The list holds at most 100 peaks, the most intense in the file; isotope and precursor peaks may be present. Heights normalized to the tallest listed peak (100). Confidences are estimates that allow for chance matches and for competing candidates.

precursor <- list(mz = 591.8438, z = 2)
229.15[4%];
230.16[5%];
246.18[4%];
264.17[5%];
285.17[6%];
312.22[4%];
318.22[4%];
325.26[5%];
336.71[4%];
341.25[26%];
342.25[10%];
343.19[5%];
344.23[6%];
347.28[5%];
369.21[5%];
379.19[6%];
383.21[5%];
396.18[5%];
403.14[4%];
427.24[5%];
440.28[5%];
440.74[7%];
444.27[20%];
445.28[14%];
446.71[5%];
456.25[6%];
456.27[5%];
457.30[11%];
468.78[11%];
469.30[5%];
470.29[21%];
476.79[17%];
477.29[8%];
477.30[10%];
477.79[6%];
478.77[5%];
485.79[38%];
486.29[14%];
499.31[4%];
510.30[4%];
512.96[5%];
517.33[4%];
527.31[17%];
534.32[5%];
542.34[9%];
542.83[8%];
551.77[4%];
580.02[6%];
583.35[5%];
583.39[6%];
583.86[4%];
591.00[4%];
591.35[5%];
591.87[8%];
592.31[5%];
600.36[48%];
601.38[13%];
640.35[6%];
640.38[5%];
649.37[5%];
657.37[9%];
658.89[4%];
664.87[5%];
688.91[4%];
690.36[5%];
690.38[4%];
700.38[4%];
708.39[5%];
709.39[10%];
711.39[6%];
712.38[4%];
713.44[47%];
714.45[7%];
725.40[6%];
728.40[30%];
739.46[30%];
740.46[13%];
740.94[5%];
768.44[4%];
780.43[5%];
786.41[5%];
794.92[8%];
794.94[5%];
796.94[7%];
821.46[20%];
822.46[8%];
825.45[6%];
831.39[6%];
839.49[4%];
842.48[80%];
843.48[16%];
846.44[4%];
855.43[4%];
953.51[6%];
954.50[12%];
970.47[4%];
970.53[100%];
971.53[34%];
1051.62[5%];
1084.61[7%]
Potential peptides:
1. VIQELRPTLN | confident, 99%
Formula: C52H91N15O16; Calculated mass: 1181.6768 Da; Error: -3.2 ppm; Bonds covered: 8 of 9; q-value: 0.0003; Termini: one end was not made by the enzyme
Peak labels:
ion	m/z
y2-NH3	229.15
y2	246.18
b3	341.25
y3	347.28
y4-NH3	427.24
y4	444.27
b4	470.29
y8-H2O++	476.79
y8++	485.79
y9++	542.34
y5	600.36
y5 M+1	601.38
y6	713.44
y6 M+1	714.45
b6	739.46
b6 M+1	740.46
y7-NH3	825.45
y7	842.48
y7 M+1	843.48
y8-NH3	953.51
y8	970.53
y8 M+1	971.53

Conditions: The sample was obtained from Homo sapiens. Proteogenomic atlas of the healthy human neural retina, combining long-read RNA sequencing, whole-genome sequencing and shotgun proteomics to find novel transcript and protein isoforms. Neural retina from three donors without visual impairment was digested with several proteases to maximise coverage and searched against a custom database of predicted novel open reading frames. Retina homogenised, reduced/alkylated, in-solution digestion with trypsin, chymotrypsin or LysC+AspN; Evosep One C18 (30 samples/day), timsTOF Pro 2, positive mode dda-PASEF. Experimental condition: material: neural retina; clinical group: healthy (no visual impairment). The proteins were cleaved with chymotrypsin. Recorded on timsTOF Pro 2. Fragments were measured at unit resolution, so match them within 0.5 m/z.